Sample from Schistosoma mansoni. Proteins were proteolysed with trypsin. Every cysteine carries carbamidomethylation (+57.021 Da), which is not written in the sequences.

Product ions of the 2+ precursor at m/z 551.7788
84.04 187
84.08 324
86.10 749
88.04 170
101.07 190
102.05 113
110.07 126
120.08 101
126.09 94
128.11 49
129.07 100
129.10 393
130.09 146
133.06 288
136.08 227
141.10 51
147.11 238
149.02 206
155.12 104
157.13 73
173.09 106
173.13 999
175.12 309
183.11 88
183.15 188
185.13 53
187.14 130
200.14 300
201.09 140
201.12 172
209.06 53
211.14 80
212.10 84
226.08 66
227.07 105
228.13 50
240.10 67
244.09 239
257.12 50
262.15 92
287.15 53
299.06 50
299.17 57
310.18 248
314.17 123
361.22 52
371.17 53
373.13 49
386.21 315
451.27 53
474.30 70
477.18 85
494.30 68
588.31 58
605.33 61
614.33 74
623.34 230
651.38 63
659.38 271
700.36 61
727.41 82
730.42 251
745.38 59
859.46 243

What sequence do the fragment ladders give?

The precursor at m/z 551.7788, charge 2+, has a neutral mass of 1101.543 Da.

The y series goes from the C-terminus, and its starting value is water plus a proton (19.018):
y1 175.12: +156.10 = R
y2 262.15: +87.03 = S
y3 361.22: +99.07 = V
y4 474.30: +113.08 = L/I
y6 659.38: +185.08 = maybe A + N, or G + Q; order not shown
y7 730.42: +71.04 = A
y8 859.46: +129.04 = E
From the final y ion to the full peptide (MH+): 243.09 = maybe D + Q, or E + N, or G + W; order not shown

Here is the b series, read from the N-terminus and starting from a proton (1.007):
b2 244.09: +243.08 = maybe D + Q, or E + N, or G + W; order not shown
b3 373.13: +129.04 = E

Combined: [243.08 Da]EA[185.08 Da]LVSR. These steps give only the mass of each gap. Read L as L or I.

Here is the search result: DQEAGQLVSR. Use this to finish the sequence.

243.08 Da is DQ, whose residues add up to 243.086.
185.08 Da is GQ, whose residues add up to 185.080.
The whole peptide comes to 1101.541 Da, against 1101.543 measured.

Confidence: 99%
Matched peaks: 84.04 is imm E-H2O | 86.10 is imm L/I | 88.04 is a(1) | 101.07 is imm Q | 102.05 is imm E | 175.12 is y(1) | 226.08 is b(2)-H2O | 227.07 is b(2)-NH3 | 244.09 is b(2) | 257.12 is internal-AGQ | 262.15 is y(2) | 299.17 is internal-GQL | 361.22 is y(3) | 373.13 is b(3) | 474.30 is y(4) | 659.38 is y(6) | 730.42 is y(7) | 859.46 is y(8)